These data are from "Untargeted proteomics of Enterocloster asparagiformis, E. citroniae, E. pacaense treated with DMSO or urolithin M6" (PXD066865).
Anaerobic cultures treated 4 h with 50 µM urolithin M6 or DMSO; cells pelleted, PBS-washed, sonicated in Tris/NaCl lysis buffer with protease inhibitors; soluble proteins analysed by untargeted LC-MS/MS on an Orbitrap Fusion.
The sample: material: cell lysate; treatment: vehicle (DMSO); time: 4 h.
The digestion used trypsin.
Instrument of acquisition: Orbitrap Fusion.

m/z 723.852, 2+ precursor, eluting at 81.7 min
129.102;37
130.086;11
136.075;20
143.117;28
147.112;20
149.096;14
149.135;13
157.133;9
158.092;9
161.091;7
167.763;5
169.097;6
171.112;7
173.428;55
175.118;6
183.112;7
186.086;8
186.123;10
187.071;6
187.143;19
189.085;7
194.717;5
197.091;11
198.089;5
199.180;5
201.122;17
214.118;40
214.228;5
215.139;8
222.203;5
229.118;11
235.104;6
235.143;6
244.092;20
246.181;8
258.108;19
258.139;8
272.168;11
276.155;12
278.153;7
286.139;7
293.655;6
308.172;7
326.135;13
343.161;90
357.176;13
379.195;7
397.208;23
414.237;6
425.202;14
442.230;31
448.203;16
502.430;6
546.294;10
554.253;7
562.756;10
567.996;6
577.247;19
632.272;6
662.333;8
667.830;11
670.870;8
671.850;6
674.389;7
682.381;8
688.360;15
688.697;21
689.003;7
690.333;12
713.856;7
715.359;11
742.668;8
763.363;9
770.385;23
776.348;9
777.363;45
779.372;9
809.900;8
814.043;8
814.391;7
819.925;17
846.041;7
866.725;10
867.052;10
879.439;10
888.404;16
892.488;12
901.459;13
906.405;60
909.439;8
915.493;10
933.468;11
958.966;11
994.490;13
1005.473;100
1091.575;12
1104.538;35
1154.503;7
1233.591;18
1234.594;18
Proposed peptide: VNEVVESLEGDEK, 0.99
Mods: none
Formula: C60H99N15O26
Bonds covered: 10 of 12
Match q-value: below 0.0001
Protein match: Chaperonin GroEL (groL, C0CXN0)
Observed mass: 1445.689 Da
Ions assigned:
y9	1005.473
b3	343.161
y8	906.405
y7	777.363
b2	214.118
y1-H2O	129.102
y10	1104.538
b4	442.230
y1	147.112
y5	577.247
y11 iso1	1234.594
y11	1233.591
y4	448.203
y8-H2O	888.404
b4-NH3	425.202
b3-NH3	326.135
y2	276.155
y6	690.333
y1-NH3	130.086
b2-NH3	197.091
a2	186.123
a4	414.237